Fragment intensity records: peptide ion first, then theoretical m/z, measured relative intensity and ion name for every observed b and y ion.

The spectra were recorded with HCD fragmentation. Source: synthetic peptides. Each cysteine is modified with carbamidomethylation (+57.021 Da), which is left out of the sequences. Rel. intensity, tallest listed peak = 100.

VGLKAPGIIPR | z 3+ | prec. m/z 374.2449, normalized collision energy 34
	136.589[1%] y2++
	157.097[4%] b2
	175.119[57%] y1
	270.181[2%] b3
	272.172[76%] y2
	326.711[13%] y6++
	385.256[23%] y3
	398.276[4%] b4
	426.277[2%] y8++
	469.313[8%] b5
	498.340[8%] y4
	555.361[24%] y5
	623.388[9%] b7
	652.414[100%] y6
	723.451[40%] y7
	736.472[4%] b8
	851.546[7%] y8

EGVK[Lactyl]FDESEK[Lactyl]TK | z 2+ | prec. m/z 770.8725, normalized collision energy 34
	147.113[7%] y1
	187.071[18%] b2
	248.160[10%] y2
	286.140[4%] b3
	448.277[21%] y3
	486.256[6%] b4
	577.319[8%] y4
	628.306[10%] y9++
	664.351[20%] y5
	748.351[1%] b6
	793.394[23%] y6
	908.421[70%] y7
	1055.489[100%] y8
	1255.605[30%] y9

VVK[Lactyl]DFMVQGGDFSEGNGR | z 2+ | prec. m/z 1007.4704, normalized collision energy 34
	175.119[14%] y1
	199.144[12%] b2
	232.140[8%] y2
	346.183[4%] y3
	399.260[20%] b3
	403.205[38%] y4
	514.287[17%] b4
	532.247[12%] y5
	619.279[18%] y6
	661.356[12%] b5
	766.348[69%] y7
	792.396[10%] b6
	881.375[10%] y8
	938.396[18%] y9
	995.418[100%] y10
	1123.476[77%] y11
	1222.545[69%] y12
	1353.585[41%] y13
	1500.654[25%] y14
	1615.681[27%] y15
	1815.797[5%] y16

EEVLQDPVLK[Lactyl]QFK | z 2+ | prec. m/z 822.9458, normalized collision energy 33
	147.113[18%] y1
	259.092[83%] b2
	294.181[11%] y2
	358.161[40%] b3
	422.240[16%] y3
	466.284[5%] y7++
	471.245[6%] b4
	599.304[2%] b5
	622.356[35%] y4
	735.440[26%] y5
	834.508[5%] y6
	931.561[100%] y7
	1046.588[48%] y8
	1174.647[26%] y9
	1287.731[21%] y10
	1386.799[4%] y11